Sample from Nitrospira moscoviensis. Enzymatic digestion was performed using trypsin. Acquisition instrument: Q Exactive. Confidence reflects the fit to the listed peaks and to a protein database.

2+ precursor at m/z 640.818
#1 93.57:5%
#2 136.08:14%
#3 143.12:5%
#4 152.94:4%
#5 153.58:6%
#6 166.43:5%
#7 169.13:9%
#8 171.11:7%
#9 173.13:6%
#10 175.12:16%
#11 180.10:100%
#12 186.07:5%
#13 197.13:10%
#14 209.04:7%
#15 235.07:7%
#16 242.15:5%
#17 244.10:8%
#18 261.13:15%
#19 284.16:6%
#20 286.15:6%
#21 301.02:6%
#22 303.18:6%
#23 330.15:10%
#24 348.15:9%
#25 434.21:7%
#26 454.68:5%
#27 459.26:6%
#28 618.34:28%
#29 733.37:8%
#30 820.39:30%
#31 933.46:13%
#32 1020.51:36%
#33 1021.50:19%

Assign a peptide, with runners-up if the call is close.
{"LM[+15.9949]SISDALMQR": "99%"}

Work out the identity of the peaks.
y9 1020.51
y7 820.39
y5 618.34
y1 175.12
b2 261.13
b2-CH4SO 197.13
b3-H2O 330.15
b3 348.15
y3 434.21
b3-CH4SO 284.16
y2-NH3 286.15
y2 303.18

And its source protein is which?
Tyrosine--tRNA ligase (tyrS, A0A0K2GCB0), residues 252 to 262.

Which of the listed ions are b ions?
b2 and b3.

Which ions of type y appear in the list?
y1, y2, y3, y5, y7 and y9.

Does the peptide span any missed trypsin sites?
None.